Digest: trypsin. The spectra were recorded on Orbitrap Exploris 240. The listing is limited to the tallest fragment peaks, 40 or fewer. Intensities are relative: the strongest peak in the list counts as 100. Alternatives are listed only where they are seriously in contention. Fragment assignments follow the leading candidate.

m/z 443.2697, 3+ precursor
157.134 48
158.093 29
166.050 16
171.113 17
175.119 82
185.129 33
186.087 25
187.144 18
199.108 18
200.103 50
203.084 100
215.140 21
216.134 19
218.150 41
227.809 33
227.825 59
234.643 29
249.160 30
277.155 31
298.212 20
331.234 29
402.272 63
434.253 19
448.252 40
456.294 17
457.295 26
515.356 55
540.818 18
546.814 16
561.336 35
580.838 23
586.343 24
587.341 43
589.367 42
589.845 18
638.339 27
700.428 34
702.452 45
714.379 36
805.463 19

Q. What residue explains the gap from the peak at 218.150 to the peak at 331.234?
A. The gap is 113.084, which matches leucine or isoleucine (L/I), residue mass 113.084.

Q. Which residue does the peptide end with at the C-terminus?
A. Residue: lysine (K).

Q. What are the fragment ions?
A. 218.150 is y2 +AK, 331.234 is y3 +L, 402.272 is y4 +A, 515.356 is y5 +I, 200.103 is b2 +AQ, 714.379 is b7, 298.212 is int IAL

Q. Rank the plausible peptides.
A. AQSKLDAVIALAK (99%)

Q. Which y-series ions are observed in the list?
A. y2, y3, y4 and y5.